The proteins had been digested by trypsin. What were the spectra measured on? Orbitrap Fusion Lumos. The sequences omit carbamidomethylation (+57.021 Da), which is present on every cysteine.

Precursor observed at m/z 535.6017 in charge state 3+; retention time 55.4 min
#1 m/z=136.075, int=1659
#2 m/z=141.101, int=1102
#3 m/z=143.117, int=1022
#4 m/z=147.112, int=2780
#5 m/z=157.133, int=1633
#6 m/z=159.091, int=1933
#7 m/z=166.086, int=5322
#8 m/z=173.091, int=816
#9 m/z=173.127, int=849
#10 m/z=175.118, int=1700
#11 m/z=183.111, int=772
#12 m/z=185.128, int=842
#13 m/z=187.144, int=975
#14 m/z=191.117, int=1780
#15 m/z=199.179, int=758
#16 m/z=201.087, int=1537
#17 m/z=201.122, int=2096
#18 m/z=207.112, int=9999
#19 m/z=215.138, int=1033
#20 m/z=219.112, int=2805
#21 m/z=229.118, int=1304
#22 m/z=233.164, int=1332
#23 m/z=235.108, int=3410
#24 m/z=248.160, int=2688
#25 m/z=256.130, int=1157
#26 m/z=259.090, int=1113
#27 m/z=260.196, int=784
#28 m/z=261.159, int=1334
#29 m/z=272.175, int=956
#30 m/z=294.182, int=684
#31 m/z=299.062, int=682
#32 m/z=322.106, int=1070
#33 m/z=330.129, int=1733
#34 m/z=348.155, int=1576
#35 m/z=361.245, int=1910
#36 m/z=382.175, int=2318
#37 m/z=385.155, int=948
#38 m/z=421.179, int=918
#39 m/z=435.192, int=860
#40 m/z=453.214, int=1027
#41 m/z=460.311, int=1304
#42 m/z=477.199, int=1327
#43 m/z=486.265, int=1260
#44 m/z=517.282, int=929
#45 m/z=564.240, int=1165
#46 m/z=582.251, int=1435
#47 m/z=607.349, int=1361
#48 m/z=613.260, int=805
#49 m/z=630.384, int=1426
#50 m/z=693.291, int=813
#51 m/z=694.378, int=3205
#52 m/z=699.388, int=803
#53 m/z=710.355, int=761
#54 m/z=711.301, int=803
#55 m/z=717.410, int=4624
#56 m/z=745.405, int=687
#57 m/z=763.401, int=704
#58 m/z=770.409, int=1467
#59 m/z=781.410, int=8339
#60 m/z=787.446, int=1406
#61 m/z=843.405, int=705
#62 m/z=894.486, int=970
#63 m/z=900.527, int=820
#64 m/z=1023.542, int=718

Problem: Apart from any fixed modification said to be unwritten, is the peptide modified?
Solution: Yes, it has oxidation on M10.

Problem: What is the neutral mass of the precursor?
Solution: Using (m/z − 1.00728) × 3, the mass is 1603.783 Da.

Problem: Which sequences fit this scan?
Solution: SFFAEEISSM(+15.99)VLTK, probability 0.99

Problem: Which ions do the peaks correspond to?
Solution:
  147.112 y1
  173.091 AE-CO internal
  173.127 IS-CO internal
  183.111 IS-H2O internal
  187.144 LT-CO internal
  191.117 FA-CO internal
  201.087 AE internal
  201.122 IS internal
  207.112 a2
  215.138 LT internal
  219.112 FA internal
  235.108 b2
  248.160 y2
  259.090 EE internal
  322.106 SSM(+15.99) internal
  330.129 AEE internal
  348.155 FAE internal
  361.245 y3
  382.175 b3
  435.192 ISSM(+15.99) internal
  453.214 b4
  460.311 y4
  477.199 FAEE internal
  564.240 b5-H2O
  582.251 b5
  607.349 y5
  630.384 y6-CH4SO
  693.291 b6-H2O
  694.378 y6
  711.301 b6
  717.410 y7-CH4SO
  763.401 y7-H2O
  781.410 y7
  894.486 y8
  1023.542 y9